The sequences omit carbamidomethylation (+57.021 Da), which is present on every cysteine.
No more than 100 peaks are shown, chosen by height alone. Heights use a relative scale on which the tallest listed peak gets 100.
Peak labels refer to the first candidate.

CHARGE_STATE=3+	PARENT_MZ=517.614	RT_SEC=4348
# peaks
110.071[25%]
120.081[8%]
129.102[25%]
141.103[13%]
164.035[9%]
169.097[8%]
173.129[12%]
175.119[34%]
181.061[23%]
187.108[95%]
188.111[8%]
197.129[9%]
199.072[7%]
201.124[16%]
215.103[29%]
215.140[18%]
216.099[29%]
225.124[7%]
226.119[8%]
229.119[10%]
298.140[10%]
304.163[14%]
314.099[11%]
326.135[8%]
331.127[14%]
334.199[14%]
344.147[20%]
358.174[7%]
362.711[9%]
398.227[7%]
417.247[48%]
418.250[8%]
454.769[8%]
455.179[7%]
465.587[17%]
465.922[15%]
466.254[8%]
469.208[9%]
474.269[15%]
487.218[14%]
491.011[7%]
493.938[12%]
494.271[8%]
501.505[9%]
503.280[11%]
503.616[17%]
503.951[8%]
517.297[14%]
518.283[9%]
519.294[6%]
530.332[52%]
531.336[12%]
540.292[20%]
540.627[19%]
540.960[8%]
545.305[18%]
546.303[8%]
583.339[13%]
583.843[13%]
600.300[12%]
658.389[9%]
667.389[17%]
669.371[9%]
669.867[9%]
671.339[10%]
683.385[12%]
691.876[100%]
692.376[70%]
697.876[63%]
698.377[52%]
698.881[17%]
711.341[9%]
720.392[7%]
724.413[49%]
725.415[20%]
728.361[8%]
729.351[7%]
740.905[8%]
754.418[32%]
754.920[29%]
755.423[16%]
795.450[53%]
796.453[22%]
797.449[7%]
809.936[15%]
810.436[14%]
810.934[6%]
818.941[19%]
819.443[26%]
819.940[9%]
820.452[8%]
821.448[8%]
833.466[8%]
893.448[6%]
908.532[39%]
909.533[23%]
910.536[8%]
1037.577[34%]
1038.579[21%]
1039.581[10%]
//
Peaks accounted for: y1 +R at 175.119; y2 +E at 304.163; y4 +AV at 474.269; y5 +A at 545.305; y6 +L at 658.389; y12^2 at 691.876; y13^3 +P at 493.938; b2 +AP at 169.097; b8 at 893.448; a2 at 141.103; y13^3 M+1 at 494.271; y5 M+1 at 546.303; y12^2 M+1 at 692.376
Interpretation: APPNRDELLAAVER (99%)
Mods: none
Theoretical neutral mass: 1549.8213 Da
Backbone bonds with an ion: 7 of 13
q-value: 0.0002
Protein: Conserved protein (Rv2042c, O53486)
Position in protein: 2-15
Species: Mycobacterium tuberculosis
Probable second peptide in the scan: SQDVELGGDKELAGHILER [z=4] - b2 at 216.099; b3 at 331.127; y3 at 417.247; y4 at 530.332; y5 at 667.389; y6 at 724.413; y7 at 795.450; y8 at 908.532; y9 at 1037.577

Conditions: This one is from Mycobacterium tuberculosis H37Rv. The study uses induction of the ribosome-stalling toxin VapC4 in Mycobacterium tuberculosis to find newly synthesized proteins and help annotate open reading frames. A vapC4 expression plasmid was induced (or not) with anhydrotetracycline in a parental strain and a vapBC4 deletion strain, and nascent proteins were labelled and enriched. The protease used was trypsin. Instrument of acquisition: Orbitrap Eclipse.